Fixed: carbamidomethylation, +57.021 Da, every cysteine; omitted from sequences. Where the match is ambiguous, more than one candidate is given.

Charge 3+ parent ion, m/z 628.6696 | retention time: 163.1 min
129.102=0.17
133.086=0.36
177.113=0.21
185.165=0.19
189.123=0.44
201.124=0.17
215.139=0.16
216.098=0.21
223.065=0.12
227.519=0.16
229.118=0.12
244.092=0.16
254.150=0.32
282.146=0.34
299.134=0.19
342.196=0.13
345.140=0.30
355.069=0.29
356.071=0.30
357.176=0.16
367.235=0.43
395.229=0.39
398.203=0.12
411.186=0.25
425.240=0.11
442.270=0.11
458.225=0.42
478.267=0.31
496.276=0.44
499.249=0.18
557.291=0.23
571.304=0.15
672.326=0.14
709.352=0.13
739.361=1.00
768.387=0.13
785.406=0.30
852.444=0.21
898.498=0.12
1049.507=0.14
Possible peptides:
  (pyro)-QAVITNELVDIITGASSLG (probable)
Molecular formula: C82H138N20O30
Intensity explained: 52%
Backbone bonds with an ion: 6 of 18
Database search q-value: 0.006
Species: Saccharomyces cerevisiae
Observed mass: 1882.987 Da
Order not fixed by the main ion series: Q1-V3, N6-E7, V9-S17, L18-G19
Fragment annotation:
189.12	y2
282.15	b3
395.23	b4
496.28	b5
739.36	b7
852.44	b8
478.27	b5-H2O
1049.51	b10-NH3
254.15	a3
367.24	a4
216.10	internal GAS
345.14	internal TNE
357.18	internal NEL
458.23	internal ITNE

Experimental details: Taxon: Saccharomyces cerevisiae. Sample conditions: material: mitochondria. Protease: trypsin. Measured on Orbitrap Exploris 480.